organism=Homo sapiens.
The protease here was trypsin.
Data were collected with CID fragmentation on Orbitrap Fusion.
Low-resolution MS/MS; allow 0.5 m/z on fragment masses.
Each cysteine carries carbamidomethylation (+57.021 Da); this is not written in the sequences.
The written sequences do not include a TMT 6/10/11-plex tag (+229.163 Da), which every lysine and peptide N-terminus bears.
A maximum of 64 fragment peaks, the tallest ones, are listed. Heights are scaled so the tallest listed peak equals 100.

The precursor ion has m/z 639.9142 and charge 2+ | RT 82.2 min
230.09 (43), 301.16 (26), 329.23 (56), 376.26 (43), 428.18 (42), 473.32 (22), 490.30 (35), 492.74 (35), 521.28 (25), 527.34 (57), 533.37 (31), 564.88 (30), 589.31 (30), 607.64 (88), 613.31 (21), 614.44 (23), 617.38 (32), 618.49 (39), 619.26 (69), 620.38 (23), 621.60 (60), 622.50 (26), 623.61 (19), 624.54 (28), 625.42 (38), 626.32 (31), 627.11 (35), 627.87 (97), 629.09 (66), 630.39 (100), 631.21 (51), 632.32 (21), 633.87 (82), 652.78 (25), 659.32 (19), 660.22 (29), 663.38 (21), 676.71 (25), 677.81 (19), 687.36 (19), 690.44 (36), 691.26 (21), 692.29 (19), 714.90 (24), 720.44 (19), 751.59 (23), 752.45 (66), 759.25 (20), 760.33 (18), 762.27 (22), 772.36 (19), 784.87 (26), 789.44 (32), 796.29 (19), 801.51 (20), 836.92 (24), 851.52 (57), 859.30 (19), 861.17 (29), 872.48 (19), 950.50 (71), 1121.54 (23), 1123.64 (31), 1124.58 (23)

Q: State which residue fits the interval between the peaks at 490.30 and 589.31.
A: The spacing of 99.01 matches valine (V), whose residue mass is 99.07.

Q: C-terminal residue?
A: Lysine [K].

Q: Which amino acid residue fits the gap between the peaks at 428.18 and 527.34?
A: Difference 99.16, in line with valine (V) (residue mass 99.07).

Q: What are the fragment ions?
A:
ion	m/z
y(1)	376.26
y(2)	490.30
y(3)	589.31
y(4)	752.45
y(5)	851.52
y(6)	950.50
b(1)	329.23
b(2)	428.18
b(3)	527.34
b(4)	690.44
b(5)	789.44
y(2)-NH3	473.32
a(1)	301.16
b(4) isotope	691.26

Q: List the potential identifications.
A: VVVYVNK
Posterior probability: 0.99